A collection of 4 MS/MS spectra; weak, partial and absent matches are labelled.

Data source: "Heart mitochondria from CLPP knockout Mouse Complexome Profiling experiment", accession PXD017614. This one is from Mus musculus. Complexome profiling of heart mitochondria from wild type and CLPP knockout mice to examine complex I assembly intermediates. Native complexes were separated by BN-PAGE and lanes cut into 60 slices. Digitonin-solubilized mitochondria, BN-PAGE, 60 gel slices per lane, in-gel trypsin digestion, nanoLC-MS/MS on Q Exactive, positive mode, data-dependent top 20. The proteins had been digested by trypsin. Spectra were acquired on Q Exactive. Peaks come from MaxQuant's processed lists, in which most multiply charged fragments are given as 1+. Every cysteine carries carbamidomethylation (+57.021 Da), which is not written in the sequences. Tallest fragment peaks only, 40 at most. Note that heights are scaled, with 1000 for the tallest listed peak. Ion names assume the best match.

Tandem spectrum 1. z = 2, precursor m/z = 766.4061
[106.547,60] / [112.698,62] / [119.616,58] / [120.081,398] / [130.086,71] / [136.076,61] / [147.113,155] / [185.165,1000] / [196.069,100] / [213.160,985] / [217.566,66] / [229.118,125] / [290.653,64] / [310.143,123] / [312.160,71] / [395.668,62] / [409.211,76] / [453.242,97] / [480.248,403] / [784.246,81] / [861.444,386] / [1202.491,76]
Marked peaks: 147.113: y1 +K | 310.143: y2 +M[Dioxidation] | 409.211: y3 +V | 480.248: y4 +A | 861.444: y9 | 213.160: b2 +VL | 130.086: y1-NH3 | 185.165: a2 | 229.118: internal-VE
Proposed peptide: VLVETEGPAGVAVM[Dioxidation]K
Confidence in the match: 0.40

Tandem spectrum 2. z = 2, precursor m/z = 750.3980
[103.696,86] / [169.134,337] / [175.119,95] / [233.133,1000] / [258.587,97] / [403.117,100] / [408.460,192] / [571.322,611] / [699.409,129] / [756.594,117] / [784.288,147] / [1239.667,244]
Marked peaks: 175.119: y1 +R | 571.322: y5 | 699.409: y6 +K | 1239.667: y11 | 233.133: a2
Proposed peptide: M[Oxidation]IPTNDLKPGELR
Confidence in the match: 0.90

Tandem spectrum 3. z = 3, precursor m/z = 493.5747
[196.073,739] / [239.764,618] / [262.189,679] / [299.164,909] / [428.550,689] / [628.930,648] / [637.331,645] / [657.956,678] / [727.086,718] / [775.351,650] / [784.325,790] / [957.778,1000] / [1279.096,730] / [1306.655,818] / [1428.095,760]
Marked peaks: none made
Proposed peptide: M[Oxidation]GWREGEGLGKN[Deamidated]K
Confidence in the match: 0.40

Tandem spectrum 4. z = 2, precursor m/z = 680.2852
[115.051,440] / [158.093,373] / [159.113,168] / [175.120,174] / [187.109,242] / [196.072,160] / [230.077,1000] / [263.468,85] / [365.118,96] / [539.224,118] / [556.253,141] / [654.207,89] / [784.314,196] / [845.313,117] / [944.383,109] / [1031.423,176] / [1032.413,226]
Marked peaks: 175.120: y1 +R | 556.253: y3 +W[Dioxidation]Y | 845.313: y5 +CE | 944.383: y6 +V | 1031.423: y7 +S | 115.051: b2 +GG | 230.077: b3 +D | 158.093: y1-NH3 | 539.224: y3-NH3 | 159.113: internal-VS-CO | 187.109: internal-VS
Proposed peptide: GGDVSVCEW[Dioxidation]YR
Confidence in the match: 0.90